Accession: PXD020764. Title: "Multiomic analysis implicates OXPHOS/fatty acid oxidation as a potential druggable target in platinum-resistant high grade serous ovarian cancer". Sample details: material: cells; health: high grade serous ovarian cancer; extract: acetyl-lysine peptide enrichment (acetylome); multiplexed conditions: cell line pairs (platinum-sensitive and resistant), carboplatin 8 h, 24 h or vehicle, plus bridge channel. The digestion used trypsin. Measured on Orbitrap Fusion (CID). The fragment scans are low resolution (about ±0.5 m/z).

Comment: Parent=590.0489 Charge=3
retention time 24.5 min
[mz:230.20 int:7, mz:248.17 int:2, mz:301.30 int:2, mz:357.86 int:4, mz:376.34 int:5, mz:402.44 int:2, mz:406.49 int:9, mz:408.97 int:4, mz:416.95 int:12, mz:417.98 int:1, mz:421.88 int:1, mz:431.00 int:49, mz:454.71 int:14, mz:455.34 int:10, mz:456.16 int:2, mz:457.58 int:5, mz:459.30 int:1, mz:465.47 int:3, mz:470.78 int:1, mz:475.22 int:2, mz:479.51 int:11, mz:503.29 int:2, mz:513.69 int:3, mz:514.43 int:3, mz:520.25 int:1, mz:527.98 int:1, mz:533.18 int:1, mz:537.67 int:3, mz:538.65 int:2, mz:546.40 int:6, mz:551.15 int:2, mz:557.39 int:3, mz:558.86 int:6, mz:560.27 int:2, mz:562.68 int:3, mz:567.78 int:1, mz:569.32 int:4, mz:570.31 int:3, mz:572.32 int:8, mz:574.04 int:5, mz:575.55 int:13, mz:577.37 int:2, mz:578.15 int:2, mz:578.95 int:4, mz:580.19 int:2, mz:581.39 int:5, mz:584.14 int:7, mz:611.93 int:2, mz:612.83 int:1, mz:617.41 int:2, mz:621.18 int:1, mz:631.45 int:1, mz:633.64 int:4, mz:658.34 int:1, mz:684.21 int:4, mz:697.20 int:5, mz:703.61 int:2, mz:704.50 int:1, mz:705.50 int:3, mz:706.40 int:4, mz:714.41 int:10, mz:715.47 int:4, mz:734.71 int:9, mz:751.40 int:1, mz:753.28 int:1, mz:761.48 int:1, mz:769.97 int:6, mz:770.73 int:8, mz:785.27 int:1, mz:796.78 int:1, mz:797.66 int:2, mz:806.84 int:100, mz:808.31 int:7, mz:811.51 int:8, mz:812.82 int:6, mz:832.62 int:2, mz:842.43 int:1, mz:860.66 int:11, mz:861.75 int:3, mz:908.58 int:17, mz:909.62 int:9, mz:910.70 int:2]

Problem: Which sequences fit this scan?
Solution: (tmt)-ATTK(tmt)PPPAK(ac)K(tmt) (near certain)

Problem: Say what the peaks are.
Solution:
431.00: b4^2
908.58: y6
454.71: y6^2
479.51: b5^2
860.66: b4
714.41: y4
734.71: y9^2
406.49: y5^2
909.62: y6 13C
811.51: y5
546.40: y2
376.34: y1
715.47: y4 13C
861.75: b4 13C
617.41: y3
301.30: b1
611.93: b8^2
503.29: b3

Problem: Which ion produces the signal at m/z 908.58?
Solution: Ion y6 is the peak at m/z 908.58: the last 6 residues (PPPAKK), charge 1+.

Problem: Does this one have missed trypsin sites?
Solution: Zero.